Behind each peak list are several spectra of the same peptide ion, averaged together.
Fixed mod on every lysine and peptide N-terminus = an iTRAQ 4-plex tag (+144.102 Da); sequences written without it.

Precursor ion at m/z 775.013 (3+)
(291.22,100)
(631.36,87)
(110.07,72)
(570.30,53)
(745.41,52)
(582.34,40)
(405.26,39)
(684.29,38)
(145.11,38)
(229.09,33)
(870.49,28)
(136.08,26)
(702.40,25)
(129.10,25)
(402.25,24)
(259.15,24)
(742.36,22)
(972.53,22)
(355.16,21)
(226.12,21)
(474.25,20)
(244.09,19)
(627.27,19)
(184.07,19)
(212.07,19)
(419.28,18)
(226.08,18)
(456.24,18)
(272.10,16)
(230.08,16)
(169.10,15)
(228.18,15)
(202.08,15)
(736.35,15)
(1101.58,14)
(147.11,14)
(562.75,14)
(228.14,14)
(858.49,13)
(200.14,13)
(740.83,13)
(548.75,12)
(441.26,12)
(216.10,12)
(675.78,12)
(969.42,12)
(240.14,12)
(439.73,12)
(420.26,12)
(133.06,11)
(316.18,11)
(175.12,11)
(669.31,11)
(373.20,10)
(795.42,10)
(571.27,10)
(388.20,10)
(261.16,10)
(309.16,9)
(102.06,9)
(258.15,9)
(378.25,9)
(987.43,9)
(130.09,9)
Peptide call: NES[+79.9663]NQNSSHENIYYQK - fair; or NESNQNS[+79.9663]SHENIYYQK - speculative; or NESNQNSS[+79.9663]HENIYYQK - speculative
Explained peaks (first sequence): y1 291.22 | Imm-H 110.07 | y4 745.41 | y3 582.34 | b11-H3PO4++ 684.29 | tag ion 145.11 | Imm-Y 136.08 | y2-NH3 402.25 | b1 259.15 | parent-H3PO4+++ 742.36 | y6 972.53 | EN internal 244.09 | b10-H3PO4++ 627.27 | NS-H2O internal 184.07 | y2 419.28 | EN-H2O internal 226.08 | NS internal 202.08 | y7 1101.58 | b9-H3PO4++ 562.75 | NI internal 228.14 | y5 858.49 | NI-CO internal 200.14 | b12-H3PO4++ 740.83 | EN-CO internal 216.10 | b4-H3PO4 571.27 | b2 388.20 | Imm-E 102.06 | b8-H3PO4 987.43

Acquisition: The sample under study is from Plasmodium falciparum. Fragmentation by HCD.